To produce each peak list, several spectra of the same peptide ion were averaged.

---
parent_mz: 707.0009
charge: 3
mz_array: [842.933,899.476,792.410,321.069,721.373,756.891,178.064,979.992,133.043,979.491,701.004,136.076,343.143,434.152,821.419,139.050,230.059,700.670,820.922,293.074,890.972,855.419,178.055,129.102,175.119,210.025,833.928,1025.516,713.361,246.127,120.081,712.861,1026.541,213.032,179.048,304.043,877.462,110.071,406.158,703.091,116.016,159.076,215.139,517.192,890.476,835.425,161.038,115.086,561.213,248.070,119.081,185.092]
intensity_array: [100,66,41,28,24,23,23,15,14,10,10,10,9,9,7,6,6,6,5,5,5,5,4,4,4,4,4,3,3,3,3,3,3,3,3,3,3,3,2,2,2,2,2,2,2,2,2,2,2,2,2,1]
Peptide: C(+57.02)C(+57.02)ITAAPYRGISC(+57.02)YRGLT [60%]
Labelled peaks: a1 = 133.043, imm. Y = 136.076, y2-H2O = 215.139, a2 = 293.074, b2 = 321.069, a3 = 406.158, b3 = 434.152, b4-H2O = 517.192, precursor-H2O+++ = 701.004, y12-H2O++ = 712.861, y12-NH3++ = 713.361, y16-H2O++ = 890.972, y17++ = 979.992, y9 = 1026.541

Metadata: Sample organism: Homo sapiens. How were the ions fragmented? By HCD.